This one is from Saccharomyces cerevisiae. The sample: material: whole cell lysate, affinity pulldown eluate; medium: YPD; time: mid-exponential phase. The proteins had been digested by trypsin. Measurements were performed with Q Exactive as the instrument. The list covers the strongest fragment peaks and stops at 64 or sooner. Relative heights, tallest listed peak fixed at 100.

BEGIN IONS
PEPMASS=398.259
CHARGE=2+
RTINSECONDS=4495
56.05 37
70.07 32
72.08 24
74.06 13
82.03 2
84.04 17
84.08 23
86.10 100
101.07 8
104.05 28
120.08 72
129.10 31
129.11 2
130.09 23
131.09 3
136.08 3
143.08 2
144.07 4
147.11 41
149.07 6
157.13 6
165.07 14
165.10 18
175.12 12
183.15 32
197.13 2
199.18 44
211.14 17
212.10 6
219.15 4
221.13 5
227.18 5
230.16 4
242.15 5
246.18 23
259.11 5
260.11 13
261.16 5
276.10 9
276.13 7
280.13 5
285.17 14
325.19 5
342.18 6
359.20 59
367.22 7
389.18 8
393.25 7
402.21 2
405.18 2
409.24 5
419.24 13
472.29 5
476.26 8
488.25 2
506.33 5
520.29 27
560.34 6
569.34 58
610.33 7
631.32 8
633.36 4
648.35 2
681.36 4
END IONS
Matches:
#1 LIPLPSR (highly likely, 95%)
Mods: none; Theoretical neutral mass: 794.5014 Da; Intensity explained: 34%; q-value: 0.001; Source protein: 5'-3' exoribonuclease 2 (RAT1, Q02792); Species: Saccharomyces cerevisiae; Residues the ladder does not order: P5-S6
Ions assigned: 70.07: imm. P, 86.10: imm. L/I, 175.12: y1, 199.18: a2, 227.18: b2, 285.17: y5(2+), 342.18: y3-NH3, 359.20: y3, 472.29: y4, 569.34: y5